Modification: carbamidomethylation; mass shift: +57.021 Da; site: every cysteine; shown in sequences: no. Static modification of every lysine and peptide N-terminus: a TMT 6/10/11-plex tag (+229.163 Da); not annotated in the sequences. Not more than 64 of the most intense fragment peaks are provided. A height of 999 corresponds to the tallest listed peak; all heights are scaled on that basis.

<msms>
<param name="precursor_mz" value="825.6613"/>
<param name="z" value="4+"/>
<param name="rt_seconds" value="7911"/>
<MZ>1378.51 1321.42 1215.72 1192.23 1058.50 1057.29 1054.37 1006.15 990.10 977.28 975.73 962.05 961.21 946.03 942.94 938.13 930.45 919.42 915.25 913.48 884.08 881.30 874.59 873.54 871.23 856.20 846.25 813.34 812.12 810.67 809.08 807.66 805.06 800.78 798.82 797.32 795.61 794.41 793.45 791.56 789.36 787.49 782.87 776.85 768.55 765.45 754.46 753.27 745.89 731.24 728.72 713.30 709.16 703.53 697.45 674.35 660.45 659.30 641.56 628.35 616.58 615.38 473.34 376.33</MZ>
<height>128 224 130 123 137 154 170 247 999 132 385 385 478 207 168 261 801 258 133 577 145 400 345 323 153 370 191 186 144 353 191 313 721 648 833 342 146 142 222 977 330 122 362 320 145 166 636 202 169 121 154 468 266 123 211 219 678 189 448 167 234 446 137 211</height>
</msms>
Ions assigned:
mz,ion
376.33,y1 +K
791.56,y12++
856.20,y13++ +E
913.48,y15++ +GG
641.56,y16+++ +P
990.10,y17++ +G
1054.37,y18++ +E
765.45,y19+++ +W
938.13,y23+++
731.24,b4
846.25,b5 +D
1321.42,b8 +CWE
1378.51,b9 +G
795.61,b12++ +PGG
975.73,b24+++
660.45,y17+++ or y4-NH3
703.53,y18+++ or a4
Putative IDs:
#1 CVELDCWEGPGGEPVIYHGHTLTSK (prob. 99%)
PTMs: only the fixed ones
Chemical formula: C140[13C]8H225N35[15N]2O44S2
Bond coverage: 11 of 24
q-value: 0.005
Species: Homo sapiens

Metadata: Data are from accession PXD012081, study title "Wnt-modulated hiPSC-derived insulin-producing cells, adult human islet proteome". The biological source of the sample is Homo sapiens. Digestion enzyme: trypsin. Measured on Orbitrap Fusion (CID). Fragment m/z values are accurate only to about 0.5.